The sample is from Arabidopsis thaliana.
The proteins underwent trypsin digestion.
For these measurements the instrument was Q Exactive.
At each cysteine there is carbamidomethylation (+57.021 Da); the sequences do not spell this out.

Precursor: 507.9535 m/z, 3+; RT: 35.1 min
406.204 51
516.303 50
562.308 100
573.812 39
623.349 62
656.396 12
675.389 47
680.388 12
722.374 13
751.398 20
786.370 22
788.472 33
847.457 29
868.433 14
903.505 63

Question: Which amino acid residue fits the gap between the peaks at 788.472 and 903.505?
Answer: The residue mass of aspartate (D) is 115.027, which matches the gap of 115.033.

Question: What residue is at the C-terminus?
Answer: Lysine, K.

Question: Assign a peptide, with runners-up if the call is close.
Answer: YIVDKDLLGVMQK (near certain)

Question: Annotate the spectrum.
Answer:
406.204: y3
562.308: y5
675.389: y6
788.472: y7
903.505: y8
516.303: y9 2+
573.812: y10 2+
623.349: y11 2+
847.457: b7

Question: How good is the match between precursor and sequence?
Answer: With a calculated m/z of 507.9497, the error comes to +7.5 ppm.

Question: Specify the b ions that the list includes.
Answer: b7.

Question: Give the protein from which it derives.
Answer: Aspartate carbamoyltransferase, chloroplastic (PYRB, P49077), residues 330 to 342; the same sequence is also encoded elsewhere (other genes: 1).